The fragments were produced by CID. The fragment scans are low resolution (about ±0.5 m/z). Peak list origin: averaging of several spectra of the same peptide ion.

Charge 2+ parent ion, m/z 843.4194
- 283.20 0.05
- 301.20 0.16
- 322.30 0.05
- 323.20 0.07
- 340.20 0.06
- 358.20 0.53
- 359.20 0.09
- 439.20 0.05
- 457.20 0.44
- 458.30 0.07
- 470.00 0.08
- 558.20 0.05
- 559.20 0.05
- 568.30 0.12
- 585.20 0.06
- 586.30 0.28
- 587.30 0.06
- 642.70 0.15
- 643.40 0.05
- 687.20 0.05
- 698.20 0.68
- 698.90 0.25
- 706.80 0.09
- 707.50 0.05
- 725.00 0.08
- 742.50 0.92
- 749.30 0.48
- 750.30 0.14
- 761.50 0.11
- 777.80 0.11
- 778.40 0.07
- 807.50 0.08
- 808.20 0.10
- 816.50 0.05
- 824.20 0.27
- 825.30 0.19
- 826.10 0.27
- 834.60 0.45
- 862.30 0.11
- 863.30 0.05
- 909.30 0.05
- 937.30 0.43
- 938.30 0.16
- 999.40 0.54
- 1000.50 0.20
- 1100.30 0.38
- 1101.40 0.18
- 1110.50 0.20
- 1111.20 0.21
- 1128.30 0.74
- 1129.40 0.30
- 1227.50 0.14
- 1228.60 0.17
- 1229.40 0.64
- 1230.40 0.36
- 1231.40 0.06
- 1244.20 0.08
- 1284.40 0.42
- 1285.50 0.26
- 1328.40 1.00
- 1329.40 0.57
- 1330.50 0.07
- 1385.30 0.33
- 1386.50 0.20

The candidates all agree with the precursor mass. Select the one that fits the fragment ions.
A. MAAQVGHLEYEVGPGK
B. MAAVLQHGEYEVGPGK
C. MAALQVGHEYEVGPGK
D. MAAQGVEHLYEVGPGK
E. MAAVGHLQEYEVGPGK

Chosen: D (MAAQGVEHLYEVGPGK). How many b and y ions does each candidate match? 18 for A, 14 for B, 14 for C, 22 for D and 14 for E.

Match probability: 0.99
Annotated peaks:
301.20	y3 +PGK
358.20	y4 +G
457.20	y5 +V
586.30	y6 +E
749.30	y7 +Y
862.30	y8 +L
999.40	y9 +H
1128.30	y10 +E
1227.50	y11 +V
1284.40	y12 +G
642.70	y12++
706.80	y13++ +Q
742.50	y14++ +A
777.80	y15++ +A
558.20	b6
687.20	b7 +E
824.20	b8 +H
937.30	b9 +L
1100.30	b10 +Y
1229.40	b11 +E
1328.40	b12 +V
1385.30	b13 +G
283.20	y3-H2O
340.20	y4-H2O
439.20	y5-H2O
568.30	y6-H2O
1110.50	y10-H2O
909.30	a9
834.60	p-H2O++
359.20	y4 isotope
458.30	y5 isotope
587.30	y6 isotope
750.30	y7 isotope
863.30	y8 isotope
938.30	b9 isotope
1000.50	y9 isotope
1101.40	b10 isotope
1129.40	y10 isotope
1230.40	b11 isotope
1285.50	y12 isotope
1329.40	b12 isotope
1386.50	b13 isotope